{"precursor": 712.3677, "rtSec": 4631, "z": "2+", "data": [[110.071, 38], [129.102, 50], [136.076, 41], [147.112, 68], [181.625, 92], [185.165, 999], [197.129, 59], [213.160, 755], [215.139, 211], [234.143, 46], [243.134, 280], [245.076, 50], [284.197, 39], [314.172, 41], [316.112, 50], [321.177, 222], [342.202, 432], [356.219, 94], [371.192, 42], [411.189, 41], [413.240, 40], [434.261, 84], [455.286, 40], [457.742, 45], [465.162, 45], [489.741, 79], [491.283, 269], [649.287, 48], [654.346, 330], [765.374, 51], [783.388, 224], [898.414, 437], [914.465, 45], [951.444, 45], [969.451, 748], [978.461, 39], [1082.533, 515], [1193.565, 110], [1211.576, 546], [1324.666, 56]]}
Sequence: VLELADEYGLSSK
Certainty: confident
Modifications: none
Precursor error: -2.4 ppm
Matched intensity: 92%
Observed mass: 1422.721 Da
Assigned peaks: y1 (147.112), y2 (234.143), y3 (321.177), y4 (434.261), y5 (491.283), y6 (654.346), y7 (783.388), y8 (898.414), y9 (969.451), y10 (1082.533), y11 (1211.576), y12 (1324.666), b2 (213.160), b3 (342.202), b4 (455.286), y1-H2O (129.102), y7-H2O (765.374), y9-H2O (951.444), y11-H2O (1193.565), a2 (185.165), internal LE-CO (215.139), internal LE (243.134), internal DE (245.076), internal ELA (314.172), internal ADE (316.112), internal LEL (356.219), internal DEYG (465.162), imm(Y) (136.076)

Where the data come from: The sample originates from Arabidopsis thaliana. Experimental condition: genotype: DCS3 overexpression (HA tag); treatment: immunoprecipitation bait DCS3 (HA tag). The enzyme used for digestion was trypsin. Instrument: Orbitrap Fusion (fragmentation by HCD).